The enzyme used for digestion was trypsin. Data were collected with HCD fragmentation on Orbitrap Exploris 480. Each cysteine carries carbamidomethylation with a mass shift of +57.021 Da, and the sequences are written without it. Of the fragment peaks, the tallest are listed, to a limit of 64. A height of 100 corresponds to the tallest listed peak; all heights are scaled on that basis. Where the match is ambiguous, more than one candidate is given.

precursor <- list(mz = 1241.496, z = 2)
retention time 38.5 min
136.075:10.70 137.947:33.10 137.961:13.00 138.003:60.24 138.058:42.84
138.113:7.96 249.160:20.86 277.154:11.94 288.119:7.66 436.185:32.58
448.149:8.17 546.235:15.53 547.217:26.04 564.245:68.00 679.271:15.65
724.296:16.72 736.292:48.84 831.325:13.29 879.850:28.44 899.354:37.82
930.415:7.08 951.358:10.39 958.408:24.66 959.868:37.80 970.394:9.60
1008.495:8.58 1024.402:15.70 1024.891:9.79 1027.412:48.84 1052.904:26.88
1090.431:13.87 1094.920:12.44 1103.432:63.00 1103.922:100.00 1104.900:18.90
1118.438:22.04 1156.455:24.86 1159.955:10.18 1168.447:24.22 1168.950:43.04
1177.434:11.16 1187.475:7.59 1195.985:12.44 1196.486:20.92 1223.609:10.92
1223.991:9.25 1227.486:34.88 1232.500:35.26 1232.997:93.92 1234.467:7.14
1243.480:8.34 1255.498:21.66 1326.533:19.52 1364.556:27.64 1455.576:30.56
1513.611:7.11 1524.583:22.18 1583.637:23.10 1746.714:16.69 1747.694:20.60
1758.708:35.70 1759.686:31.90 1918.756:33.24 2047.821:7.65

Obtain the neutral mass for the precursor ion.
2480.977 Da [(m/z − 1.00728) × 2].

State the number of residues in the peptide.
The peptide has 21 residues.

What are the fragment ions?
immonium Y: 136.075
a2: 249.160
b2: 277.154
TGE internal: 288.119
y3: 436.185
TGEC internal: 448.149
y4-H2O: 546.235
y4-NH3: 547.217
y4: 564.245
y5: 679.271
b6: 724.296
y6: 736.292
y14 2+: 831.325
y15 2+: 879.850
y7: 899.354
a8: 930.415
y16-NH3 2+: 951.358
b8: 958.408
b17 2+: 959.868
y8: 970.394
y9: 1027.412
y18 2+: 1052.904
b19-H2O 2+: 1094.920
y19 2+: 1103.432
b19 2+: 1103.922
b9: 1118.438
y10: 1156.455
y20 2+: 1159.955
b20 2+: 1168.447
b20 2+ M+1: 1168.950
y11: 1227.486
p-H2O 2+: 1232.500
p-H2O 2+ M+1: 1232.997
b10: 1255.498
b11: 1326.533
y12: 1364.556
b12: 1455.576
y13: 1524.583
b14: 1583.637
b15: 1746.714
y15: 1758.708
b17: 1918.756

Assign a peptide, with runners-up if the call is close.
* YITGECPHCHAEGAYGDQCEK, confident

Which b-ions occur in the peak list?
b2, b6, b8, b9, b10, b11, b12, b14, b15, b17, b19 and b20.

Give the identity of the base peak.
The annotation at m/z 1103.922 is b19 2+, which stands for the first 19 residues (YITGECPHCHAEGAYGDQC), charge 2+.

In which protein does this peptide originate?
Methionine--tRNA ligase (metG, A0A6N2TRH2, Bacteroides intestinalis), residues 142 to 162.